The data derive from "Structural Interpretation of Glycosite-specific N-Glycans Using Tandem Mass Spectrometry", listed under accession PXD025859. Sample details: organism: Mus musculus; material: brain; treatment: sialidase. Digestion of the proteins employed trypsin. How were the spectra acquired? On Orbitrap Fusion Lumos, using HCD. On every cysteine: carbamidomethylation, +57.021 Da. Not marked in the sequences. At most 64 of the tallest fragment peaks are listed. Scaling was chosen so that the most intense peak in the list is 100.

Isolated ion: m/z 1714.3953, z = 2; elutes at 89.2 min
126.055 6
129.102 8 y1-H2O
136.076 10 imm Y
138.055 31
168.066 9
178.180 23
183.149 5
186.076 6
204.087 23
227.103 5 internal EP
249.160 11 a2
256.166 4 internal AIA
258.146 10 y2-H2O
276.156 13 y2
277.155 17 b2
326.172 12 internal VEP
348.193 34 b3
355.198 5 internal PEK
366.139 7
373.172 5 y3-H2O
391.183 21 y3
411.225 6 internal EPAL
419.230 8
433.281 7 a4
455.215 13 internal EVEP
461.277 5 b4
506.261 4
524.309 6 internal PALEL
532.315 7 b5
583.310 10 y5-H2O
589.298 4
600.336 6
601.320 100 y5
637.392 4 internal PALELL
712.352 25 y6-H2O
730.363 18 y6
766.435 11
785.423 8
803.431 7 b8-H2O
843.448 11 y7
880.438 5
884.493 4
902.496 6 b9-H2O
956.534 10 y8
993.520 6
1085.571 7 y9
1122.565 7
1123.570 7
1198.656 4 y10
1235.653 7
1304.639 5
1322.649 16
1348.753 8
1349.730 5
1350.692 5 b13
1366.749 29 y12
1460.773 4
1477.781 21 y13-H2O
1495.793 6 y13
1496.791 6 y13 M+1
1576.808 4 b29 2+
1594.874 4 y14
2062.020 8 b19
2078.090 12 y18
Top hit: YIAIASTTVETAEPEKEVEPALELLEPIDQ[Deamidated]K (99%)
Modifications: deamidation on Q30
Formula: C153H247N33O55
Error: +6.3 ppm
Bonds covered: 16 of 30
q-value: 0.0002
Protein match: Rab GDP dissociation inhibitor alpha (Gdi1, P50396)
Position in protein: 349-379
Organism: Mus musculus
Stretches of unproven order: Y1-I2, S6-E13, P14-E17, P20-A21, P27-I28, Q30-K31